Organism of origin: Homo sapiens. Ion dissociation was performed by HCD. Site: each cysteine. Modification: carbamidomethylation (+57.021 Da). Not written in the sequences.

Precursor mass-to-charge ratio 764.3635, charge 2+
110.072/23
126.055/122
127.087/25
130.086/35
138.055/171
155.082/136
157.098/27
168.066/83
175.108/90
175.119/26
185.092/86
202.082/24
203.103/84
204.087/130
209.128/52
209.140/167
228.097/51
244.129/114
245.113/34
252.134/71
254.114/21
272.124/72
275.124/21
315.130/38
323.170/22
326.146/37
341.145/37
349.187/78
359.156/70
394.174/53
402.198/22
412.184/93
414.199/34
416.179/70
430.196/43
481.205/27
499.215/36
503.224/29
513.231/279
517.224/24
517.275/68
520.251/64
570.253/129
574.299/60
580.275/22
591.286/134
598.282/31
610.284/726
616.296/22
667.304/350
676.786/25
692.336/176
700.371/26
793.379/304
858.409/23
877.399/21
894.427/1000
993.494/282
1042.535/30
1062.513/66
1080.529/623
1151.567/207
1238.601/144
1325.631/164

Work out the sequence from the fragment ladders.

At charge 2+, a precursor m/z of 764.3635 gives a neutral mass of 1526.712 Da.

y ladder, read from the C-terminal end, beginning with water plus a proton (19.018):
y1 175.119: +156.101 = R
y(n) 591.286: +416.167 = unidentified residues
y(n) 692.336: +101.050 = T
y(n) 793.379: +101.043 = T
y(n) 894.427: +101.048 = T
y(n) 993.494: +99.067 = V
y(n) 1080.529: +87.035 = S
y(n) 1151.567: +71.038 = A
y(n) 1238.601: +87.034 = S
y(n) 1325.631: +87.030 = S
The gap from the last y ion to the whole peptide (MH+) is 202.09, which corresponds to a mass that would fit A + M, or T + T

Reading, N- to C-terminus: [202.09 Da]SSASVTTT[416.167 Da]R (unresolved stretches are given as masses).

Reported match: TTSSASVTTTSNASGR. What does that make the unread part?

The gap of 202.09 is TT, calculated 202.095.
The gap of 416.167 is SNASG, calculated 416.166.
Its calculated mass is 1526.717 Da, and the precursor gives 1526.712.

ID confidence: high, 90%
Fragment annotation: 175.119: y1; 591.286: y6; 692.336: y7; 793.379: y8; 894.427: y9; 993.494: y10; 1080.529: y11; 1151.567: y12; 1238.601: y13; 1325.631: y14; 203.103: b2; 877.399: y9-NH3; 1062.513: y11-H2O; 185.092: b2-H2O; 272.124: b3-H2O; 359.156: b4-H2O; 430.196: b5-H2O; 517.224: b6-H2O; 616.296: b7-H2O; 175.108: a2; 202.082: int SN